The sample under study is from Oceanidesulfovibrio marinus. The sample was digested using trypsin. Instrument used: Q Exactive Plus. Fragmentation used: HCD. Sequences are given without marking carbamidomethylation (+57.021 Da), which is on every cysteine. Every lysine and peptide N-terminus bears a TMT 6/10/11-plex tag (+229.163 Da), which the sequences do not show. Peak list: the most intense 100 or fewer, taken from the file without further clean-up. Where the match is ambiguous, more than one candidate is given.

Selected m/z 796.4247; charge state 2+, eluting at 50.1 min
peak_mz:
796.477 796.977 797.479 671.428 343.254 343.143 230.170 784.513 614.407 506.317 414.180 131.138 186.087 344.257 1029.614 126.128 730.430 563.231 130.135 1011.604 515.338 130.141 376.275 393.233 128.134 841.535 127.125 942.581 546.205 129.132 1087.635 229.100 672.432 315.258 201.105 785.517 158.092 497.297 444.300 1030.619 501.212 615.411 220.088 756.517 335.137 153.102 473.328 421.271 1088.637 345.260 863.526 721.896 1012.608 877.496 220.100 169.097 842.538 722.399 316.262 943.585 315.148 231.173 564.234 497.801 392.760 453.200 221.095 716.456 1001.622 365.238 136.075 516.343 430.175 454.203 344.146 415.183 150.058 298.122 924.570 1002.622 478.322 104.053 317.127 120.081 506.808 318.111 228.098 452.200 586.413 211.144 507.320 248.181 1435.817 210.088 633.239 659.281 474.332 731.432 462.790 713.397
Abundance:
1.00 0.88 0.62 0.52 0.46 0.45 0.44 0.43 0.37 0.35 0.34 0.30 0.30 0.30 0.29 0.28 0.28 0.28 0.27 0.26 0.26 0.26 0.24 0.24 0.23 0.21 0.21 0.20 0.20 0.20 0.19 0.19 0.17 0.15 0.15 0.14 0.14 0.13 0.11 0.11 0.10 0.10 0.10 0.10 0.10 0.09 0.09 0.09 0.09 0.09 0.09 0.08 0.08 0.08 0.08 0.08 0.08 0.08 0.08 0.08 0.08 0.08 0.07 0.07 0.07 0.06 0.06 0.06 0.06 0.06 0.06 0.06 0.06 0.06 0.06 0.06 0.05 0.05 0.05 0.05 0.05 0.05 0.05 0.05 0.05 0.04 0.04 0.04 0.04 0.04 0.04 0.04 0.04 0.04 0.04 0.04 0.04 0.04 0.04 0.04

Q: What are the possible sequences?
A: ITAVGIGTSPMNAM
Chance of being right: 0.99
Not ruled out: none

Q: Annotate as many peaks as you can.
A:
ion	m/z
y1	150.058
y2	221.095
y3	335.137
y5	563.231
b1	343.254
b2	444.300
b3	515.338
b4	614.407
b5	671.428
b6	784.513
b7	841.535
b8	942.581
b9	1029.614
y3-H2O	317.127
y3-NH3	318.111
y5-NH3	546.205
y6-NH3	633.239
b8-H2O	924.570
b9-H2O	1011.604
a1	315.258
a4	586.413
a6	756.517
a9	1001.622
int. PMN	343.143
int. PMNA	414.180
int. SPMN	430.175
Imm-M	104.053
cleaved tag	230.170
tag reporter	126.128
tag reporter	127.125
tag reporter	128.134
tag reporter	129.132
tag reporter	130.135
tag reporter	130.141
tag reporter	131.138
cleaved tag isotope	231.173
int. PMN isotope	344.146
int. PMNA isotope	415.183
b3 isotope	516.343
y5 isotope	564.234
b4 isotope	615.411
b5 isotope	672.432
b6 isotope	785.517
b7 isotope	842.538
b8 isotope	943.585
a9 isotope	1002.622
b9-H2O isotope	1012.608
b9 isotope	1030.619

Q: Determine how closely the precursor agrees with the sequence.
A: The expected m/z is 796.4229, making the error +2.3 ppm.

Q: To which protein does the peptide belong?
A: LPP20 lipoprotein (DQK91_11990, A0A6P1ZJK7), residues 40 to 53.

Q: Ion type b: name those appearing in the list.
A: b1, b2, b3, b4, b5, b6, b7, b8 and b9.

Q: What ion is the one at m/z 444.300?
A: The ion observed at m/z 444.300 is b2. It represents the first 2 residues (IT), charge 1+.